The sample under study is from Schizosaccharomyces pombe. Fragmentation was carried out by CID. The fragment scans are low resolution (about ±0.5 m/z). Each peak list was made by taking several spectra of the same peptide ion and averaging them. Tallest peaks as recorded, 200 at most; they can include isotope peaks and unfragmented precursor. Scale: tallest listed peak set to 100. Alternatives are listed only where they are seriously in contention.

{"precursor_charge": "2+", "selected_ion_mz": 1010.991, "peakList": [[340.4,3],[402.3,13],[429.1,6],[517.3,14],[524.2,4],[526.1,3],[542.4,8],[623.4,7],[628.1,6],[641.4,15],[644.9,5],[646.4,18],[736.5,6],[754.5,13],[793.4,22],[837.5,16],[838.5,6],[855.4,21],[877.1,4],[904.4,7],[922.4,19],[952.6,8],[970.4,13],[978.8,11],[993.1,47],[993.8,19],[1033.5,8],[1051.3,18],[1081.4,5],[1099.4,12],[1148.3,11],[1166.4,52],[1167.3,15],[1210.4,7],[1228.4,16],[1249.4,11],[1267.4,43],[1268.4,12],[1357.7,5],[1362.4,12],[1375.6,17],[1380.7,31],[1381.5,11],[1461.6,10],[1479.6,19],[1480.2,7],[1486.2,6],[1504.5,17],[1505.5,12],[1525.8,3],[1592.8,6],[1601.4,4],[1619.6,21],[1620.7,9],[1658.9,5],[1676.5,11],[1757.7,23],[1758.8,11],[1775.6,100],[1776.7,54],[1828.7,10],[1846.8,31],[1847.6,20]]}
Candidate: DTVLIVLTDEEM[Oxidation]EDGVAR [99%]
Chemical formula: C84H141N21O34S | Monoisotopic mass: 2019.9671 Da | Intensity explained: 87% | Organism: Schizosaccharomyces pombe
Labelled peaks: 1775.6 = b16, 1776.7 = b16 M+1, 1166.4 = y10, 1267.4 = y11, 1846.8 = b17, 1380.7 = y12, 1757.7 = b16-H2O, 793.4 = y7, 1619.6 = b14, 855.4 = b8, 922.4 = y8, 1479.6 = y13, 646.4 = y6, 1051.3 = y9, 1504.5 = b13, 1375.6 = b12, 837.5 = b8-H2O, 1228.4 = b11, 641.4 = b6, 1167.3 = y10 M+1, 517.3 = y5, 970.4 = b9, 754.5 = b7, 402.3 = y4, 1362.4 = y12-H2O, 1099.4 = b10, 1505.5 = b13 M+1, 1268.4 = y11 M+1, 1148.3 = y10-H2O, 1249.4 = y11-H2O, 1676.5 = b15, 1381.5 = y12 M+1, 1758.8 = b16-H2O M+1, 1828.7 = b17-H2O, 1461.6 = y13-H2O, 1620.7 = b14 M+1, 952.6 = b9-H2O, 542.4 = b5, 1033.5 = y9-H2O, 623.4 = b6-H2O, 1210.4 = b11-H2O, 904.4 = y8-H2O, 628.1 = y6-H2O, 1592.8 = y14, 736.5 = b7-H2O, 429.1 = b4, 838.5 = b8-H2O M+1, 1081.4 = b10-H2O, 1658.9 = b15-H2O, 1357.7 = b12-H2O, 524.2 = b5-H2O, 526.1 = y9++